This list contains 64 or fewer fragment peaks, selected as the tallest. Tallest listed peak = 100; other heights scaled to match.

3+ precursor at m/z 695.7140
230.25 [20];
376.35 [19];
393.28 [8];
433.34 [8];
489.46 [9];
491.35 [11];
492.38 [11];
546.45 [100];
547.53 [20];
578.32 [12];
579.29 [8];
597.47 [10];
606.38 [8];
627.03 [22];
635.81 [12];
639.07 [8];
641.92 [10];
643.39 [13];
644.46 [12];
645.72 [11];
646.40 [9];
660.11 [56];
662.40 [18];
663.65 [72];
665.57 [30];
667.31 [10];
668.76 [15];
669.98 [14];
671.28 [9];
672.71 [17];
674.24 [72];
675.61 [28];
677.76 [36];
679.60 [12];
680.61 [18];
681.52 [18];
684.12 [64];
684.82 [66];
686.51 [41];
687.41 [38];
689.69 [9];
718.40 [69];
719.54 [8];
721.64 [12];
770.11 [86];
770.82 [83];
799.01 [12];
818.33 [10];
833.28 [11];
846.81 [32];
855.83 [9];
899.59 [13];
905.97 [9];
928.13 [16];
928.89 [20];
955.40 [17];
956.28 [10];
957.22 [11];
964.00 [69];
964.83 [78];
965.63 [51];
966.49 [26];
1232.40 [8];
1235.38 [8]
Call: [+229.1629]-YGGVC[+57.0215]K[+229.1629]EDGDGLK[+229.1629] - 0.99
Molecular formula: C82[13C]12H152N19[15N]3O28S
Calculated monoisotopic mass: 2084.1181 Da
Intensity explained: 31%
Backbone bonds with an ion: 7 of 12
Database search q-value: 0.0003
Taxon: Homo sapiens
Observed mass: 2084.120 Da
Order taken from the database: G2-V4, C5-E7, G9-D10
Fragment ions:
- y1 +K[+229.1629], 376.35
- y2 +L, 489.46
- y3 +G, 546.45
- y5 +GD, 718.40
- b1 +[+229.1629]-Y, 393.28
- b4 +GGV, 606.38
- b7(2+) +C[+57.0215]K[+229.1629]E, 627.03
- b8(2+) +D, 684.82
- b10(2+) +GD, 770.82
- b11(2+) +G, 799.01
- b12(2+) +L, 855.83
- y4-18, 643.39
- b8-18(2+), 675.61
- y12(2+) or b12-18(2+), 846.81
- y3 13C, 547.53
- y5 13C, 719.54

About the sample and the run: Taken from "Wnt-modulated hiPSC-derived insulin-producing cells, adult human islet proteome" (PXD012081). Source organism: Homo sapiens. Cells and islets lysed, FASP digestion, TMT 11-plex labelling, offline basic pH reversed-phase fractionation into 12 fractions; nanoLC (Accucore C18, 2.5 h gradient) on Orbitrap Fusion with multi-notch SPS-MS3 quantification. Sample details: run type: fraction series; material: hiPSC-derived pancreatic endocrine cells and adult pancreatic islets (mixed in TMT pool); extract: basic pH reversed-phase peptide fraction. Digestion enzyme: trypsin. Tandem mass spectra were obtained on Orbitrap Fusion by means of CID fragmentation. Fragment masses are of low resolution, good to about 0.5 m/z.